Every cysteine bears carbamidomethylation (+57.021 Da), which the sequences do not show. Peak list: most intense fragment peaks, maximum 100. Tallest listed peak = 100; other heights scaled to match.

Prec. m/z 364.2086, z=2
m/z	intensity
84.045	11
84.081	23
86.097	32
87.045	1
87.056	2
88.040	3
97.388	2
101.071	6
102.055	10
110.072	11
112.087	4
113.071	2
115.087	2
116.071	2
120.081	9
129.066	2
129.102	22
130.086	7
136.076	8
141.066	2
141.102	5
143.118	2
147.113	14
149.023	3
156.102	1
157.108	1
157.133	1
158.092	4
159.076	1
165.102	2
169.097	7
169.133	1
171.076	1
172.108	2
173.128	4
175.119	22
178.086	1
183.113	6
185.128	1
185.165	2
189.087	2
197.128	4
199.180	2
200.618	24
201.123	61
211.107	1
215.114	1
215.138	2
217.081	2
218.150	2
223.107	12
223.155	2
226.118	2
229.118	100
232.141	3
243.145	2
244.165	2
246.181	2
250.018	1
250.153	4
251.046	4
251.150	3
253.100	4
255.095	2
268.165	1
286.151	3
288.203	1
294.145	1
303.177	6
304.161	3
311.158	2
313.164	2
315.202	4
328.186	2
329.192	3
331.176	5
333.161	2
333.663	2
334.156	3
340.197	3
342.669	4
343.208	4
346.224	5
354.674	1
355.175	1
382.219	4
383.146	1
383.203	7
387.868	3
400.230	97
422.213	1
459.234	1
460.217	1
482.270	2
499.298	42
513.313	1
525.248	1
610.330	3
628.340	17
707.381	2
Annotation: 175.119: y1 +R; 232.141: y2 +G; 303.177: y3 +A; 400.230: y4 +P; 200.618: y4++; 499.298: y5 +V; 250.153: y5++; 628.340: y6 +E; 229.118: b2 +VE; 328.186: b3 +V; 157.108: y1-H2O; 158.092: y1-NH3; 215.114: y2-NH3; 286.151: y3-NH3; 382.219: y4-H2O; 383.203: y4-NH3; 482.270: y5-NH3; 610.330: y6-H2O; 211.107: b2-H2O; 201.123: a2; 101.071: int AG-CO; 129.066: int AG; 141.102: int PA-CO; 169.097: int PA; 169.133: int VP-CO; 197.128: int VP; 226.118: int PAG; 268.165: int VPA; 84.045: imm. E-H2O; 102.055: imm. E; 112.087: imm. R-NH3
Match: VEVPAGR
Match confidence: 99%
Other contenders: none close
Formula: C31H54N10O10 | Calculated mass: 726.4024 Da | Intensity explained: 62% | Backbone bonds with an ion: 6 of 6 | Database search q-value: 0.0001 | Precursor neutral mass: 726.403 Da | Order taken from the database: none

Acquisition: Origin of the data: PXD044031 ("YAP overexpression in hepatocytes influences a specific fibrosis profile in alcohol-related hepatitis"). The sample was sourced from Homo sapiens. Sample details: material: liver tissue; extract: insoluble fraction (RIPA pellet re-extraction). Protease for the digest: trypsin. The spectra come from Q Exactive Plus, and fragmentation was by HCD.